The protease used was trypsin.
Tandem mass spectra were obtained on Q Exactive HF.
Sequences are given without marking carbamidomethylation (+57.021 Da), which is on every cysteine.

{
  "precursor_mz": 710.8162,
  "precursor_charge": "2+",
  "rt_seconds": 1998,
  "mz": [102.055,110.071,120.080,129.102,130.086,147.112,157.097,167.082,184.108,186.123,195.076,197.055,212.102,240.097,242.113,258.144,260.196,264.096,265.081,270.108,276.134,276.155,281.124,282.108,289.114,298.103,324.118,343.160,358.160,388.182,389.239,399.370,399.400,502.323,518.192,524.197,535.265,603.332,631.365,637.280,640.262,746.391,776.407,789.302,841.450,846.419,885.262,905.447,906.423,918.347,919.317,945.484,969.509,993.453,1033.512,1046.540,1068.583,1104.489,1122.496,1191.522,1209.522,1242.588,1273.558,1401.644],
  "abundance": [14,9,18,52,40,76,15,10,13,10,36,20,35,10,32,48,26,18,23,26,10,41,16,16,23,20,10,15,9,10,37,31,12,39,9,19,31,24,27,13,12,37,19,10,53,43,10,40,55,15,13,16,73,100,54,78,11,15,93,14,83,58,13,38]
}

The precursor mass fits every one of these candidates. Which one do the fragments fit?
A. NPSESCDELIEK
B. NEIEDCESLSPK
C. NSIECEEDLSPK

NPSESCDELIEK (A). Number of matched b and y ions: 12 for A, 1 for B and 1 for C.

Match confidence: near certain
Fragment annotation: 993.453 = y8 | 1122.496 = y9 | 1209.522 = y10 | 147.112 = y1 | 906.423 = y7 | 129.102 = y1-H2O | 258.144 = y2-H2O | 276.155 = y2 | 130.086 = y1-NH3 | 502.323 = y4 | 746.391 = y6 | 389.239 = y3 | 195.076 = b2-NH3 | 212.102 = b2 | 631.365 = y5 | 281.124 = b3-H2O | 282.108 = b3-NH3 | 1104.489 = y9-H2O | 102.055 = imm(E) | 1191.522 = y10-H2O | 184.108 = a2 | 919.317 = b8 | 358.160 = int. DEL | 518.192 = int. CDEL
Likely interfering peptide: SSNVQEQINM[Oxidation]VR (2+), giving 289.114 = b3 | 388.182 = b4 | 535.265 = y4 | 776.407 = y6 | 905.447 = y7 | 1033.512 = y8